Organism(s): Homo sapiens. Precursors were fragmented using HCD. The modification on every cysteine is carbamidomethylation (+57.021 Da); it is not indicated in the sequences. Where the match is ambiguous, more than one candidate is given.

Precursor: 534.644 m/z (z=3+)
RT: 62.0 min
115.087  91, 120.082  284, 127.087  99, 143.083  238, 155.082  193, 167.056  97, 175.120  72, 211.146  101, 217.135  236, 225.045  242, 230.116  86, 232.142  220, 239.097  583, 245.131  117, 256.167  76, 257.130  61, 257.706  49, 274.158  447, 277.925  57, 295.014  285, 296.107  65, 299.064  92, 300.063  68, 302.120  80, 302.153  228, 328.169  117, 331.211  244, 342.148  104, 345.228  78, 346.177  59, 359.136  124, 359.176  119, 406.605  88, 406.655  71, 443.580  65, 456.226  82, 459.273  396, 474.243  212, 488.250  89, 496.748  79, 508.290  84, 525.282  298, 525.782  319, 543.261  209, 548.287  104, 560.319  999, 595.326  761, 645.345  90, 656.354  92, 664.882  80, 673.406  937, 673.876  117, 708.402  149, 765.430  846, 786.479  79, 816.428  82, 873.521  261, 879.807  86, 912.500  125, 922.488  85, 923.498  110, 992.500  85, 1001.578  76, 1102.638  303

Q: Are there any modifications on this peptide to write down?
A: No, there is none to report.

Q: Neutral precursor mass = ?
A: Evaluating 3 × (m/z − 1.00728) gives 1600.910 Da.

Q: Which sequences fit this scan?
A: {"AALPFTQSILTQVGR": "confident, 99%"}

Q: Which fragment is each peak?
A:
115.087	a2
120.082	Imm-F
143.083	b2
175.120	y1
232.142	y2
256.167	b3
328.169	internal PFT-H2O
331.211	y3
346.177	internal PFT
459.273	y4
560.319	y5
664.882	y12-H2O²⁺
673.406	y6
673.876	y12²⁺
786.479	y7
816.428	b8
873.521	y8
912.500	b9-NH3
1001.578	y9
1102.638	y10

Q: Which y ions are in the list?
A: y1, y2, y3, y4, y5, y6, y7, y8, y9, y10 and y12.

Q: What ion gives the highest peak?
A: That's y5 at m/z 560.319, in other words the last 5 residues (TQVGR), charge 1+.

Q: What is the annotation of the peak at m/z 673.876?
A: The ion at m/z 673.876 is y12²⁺, corresponding to the last 12 residues (PFTQSILTQVGR), charge 2+.

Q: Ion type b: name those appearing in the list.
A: b2, b3 and b8.